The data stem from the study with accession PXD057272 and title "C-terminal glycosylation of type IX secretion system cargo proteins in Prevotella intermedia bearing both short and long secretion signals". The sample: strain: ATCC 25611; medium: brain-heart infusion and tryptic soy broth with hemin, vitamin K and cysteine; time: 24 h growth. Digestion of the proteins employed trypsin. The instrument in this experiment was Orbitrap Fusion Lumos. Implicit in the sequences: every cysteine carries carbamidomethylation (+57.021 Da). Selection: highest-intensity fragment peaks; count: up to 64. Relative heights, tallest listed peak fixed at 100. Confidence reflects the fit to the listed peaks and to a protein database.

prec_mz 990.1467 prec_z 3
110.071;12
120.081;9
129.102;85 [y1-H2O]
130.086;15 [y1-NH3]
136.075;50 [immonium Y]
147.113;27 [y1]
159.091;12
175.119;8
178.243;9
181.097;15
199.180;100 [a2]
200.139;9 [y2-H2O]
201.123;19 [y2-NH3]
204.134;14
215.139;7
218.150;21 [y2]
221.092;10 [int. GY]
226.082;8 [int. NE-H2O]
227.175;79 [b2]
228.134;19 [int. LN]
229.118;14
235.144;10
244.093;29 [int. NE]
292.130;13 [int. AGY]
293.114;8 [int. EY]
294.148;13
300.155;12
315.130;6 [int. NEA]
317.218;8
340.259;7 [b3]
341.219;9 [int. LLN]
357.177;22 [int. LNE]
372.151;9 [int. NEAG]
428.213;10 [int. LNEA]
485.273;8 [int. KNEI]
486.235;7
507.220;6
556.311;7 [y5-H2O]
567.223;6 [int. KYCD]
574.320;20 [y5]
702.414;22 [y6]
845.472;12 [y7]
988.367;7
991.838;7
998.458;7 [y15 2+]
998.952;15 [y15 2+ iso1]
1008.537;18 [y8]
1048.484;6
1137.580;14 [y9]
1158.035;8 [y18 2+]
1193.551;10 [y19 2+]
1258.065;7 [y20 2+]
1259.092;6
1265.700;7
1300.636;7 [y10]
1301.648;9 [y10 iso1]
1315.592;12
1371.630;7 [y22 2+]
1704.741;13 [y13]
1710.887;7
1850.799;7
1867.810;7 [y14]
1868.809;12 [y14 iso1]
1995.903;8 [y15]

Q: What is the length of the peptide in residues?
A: The peptide is 24 residues long.

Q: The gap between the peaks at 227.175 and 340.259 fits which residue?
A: For a gap of 113.084, the match is leucine or isoleucine (L/I), with residue mass 113.084.

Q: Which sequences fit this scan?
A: LLLNEAGYVKYCDEYEYE(me)KNEIAK
Probability correct: 90%

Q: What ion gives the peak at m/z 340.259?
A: At m/z 340.259 the ion is b3, which denotes the first 3 residues (LLL), charge 1+.

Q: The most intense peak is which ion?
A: The signal at m/z 199.180 is annotated a2: the first 2 residues (LL), charge 1+, minus CO.